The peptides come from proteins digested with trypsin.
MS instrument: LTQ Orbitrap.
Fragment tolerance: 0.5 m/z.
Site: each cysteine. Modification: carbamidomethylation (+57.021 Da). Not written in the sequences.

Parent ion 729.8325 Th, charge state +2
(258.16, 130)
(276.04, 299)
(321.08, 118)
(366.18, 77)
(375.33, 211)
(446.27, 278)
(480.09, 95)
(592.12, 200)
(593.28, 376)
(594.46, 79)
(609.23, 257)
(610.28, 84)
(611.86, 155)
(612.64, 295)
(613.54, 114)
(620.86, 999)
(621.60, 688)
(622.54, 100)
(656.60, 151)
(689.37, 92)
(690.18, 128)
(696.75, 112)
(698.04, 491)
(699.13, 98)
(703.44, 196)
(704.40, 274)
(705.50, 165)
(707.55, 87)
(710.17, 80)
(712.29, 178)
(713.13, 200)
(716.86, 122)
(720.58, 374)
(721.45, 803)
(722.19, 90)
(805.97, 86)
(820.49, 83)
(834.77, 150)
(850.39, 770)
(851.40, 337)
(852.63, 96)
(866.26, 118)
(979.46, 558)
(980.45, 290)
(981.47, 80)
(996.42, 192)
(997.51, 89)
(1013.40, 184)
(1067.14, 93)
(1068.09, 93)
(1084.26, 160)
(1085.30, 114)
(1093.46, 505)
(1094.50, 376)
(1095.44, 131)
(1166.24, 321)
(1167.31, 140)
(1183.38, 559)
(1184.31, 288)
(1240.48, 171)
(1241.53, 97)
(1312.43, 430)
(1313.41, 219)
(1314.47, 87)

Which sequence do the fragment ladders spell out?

The precursor appears at m/z 729.8325 with charge 2+; its neutral mass is 1457.650 Da.

y ions: C-terminus first, starting mass water plus a proton (19.018):
y2 276.04: +257.02 = maybe A + W, or C(+57.02) + P, or E + K/Q, or R + T; order not shown
y3 375.33: +99.29 = V
y4 446.27: +70.94 = A
y5 593.28: +147.01 = tentatively F, or M(+15.99)
y7 850.39: +257.11 = maybe A + W, or C(+57.02) + P, or E + K/Q, or R + T; order not shown
y8 979.46: +129.07 = E
y9 1093.46: +114.00 = N
y10 1240.48: +147.02 = F
Step from the last y ion to MH+: 218.18 = maybe A + F, or A + M(+15.99), or M + S; order not shown

From the N-terminus, the b series, with one proton (1.007) as its origin:
b? 366.18: +365.17 = a gap (residues unknown)
b? 480.09: +113.91 = N
b? 609.23: +129.14 = E
b? 866.26: +257.03 = maybe A + W, or C(+57.02) + P, or E + K/Q, or R + T; order not shown
b? 1013.40: +147.14 = tentatively F, or M(+15.99)
b? 1183.38: +169.98 = maybe A + V, or G + L/I; order not shown
b? 1312.43: +129.05 = E
(MH+ - H2O) less the final b ion: 128.22 = K/Q

The steps fix <218.18>FNE<257.03><147.14>AVE(K/Q), where a mass stands for residues that they leave open.

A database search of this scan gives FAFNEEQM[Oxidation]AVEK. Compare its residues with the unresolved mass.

218.18 = FA (calculated 218.106)
257.03 = EQ (calculated 257.101)
147.14 = M[Oxidation] (calculated 147.035)
Calculated mass 1457.650 Da; observed 1457.650 Da.

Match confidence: 99%
Annotation: 258.16 y2-H2O | 276.04 y2 | 366.18 b3 | 375.33 y3 | 446.27 y4 | 480.09 b4 | 593.28 y5 | 594.46 y5 iso1 | 609.23 b5 | 610.28 b5 iso1 | 620.86 y10^2 | 720.58 prec-H2O^2 | 850.39 y7 | 851.40 y7 iso1 | 866.26 b7 | 979.46 y8 | 980.45 y8 iso1 | 996.42 b8-NH3 | 997.51 b8-NH3 iso1 | 1013.40 b8 | 1093.46 y9 | 1094.50 y9 iso1 | 1183.38 b10 | 1184.31 b10 iso1 | 1240.48 y10 | 1241.53 y10 iso1 | 1312.43 b11 | 1313.41 b11 iso1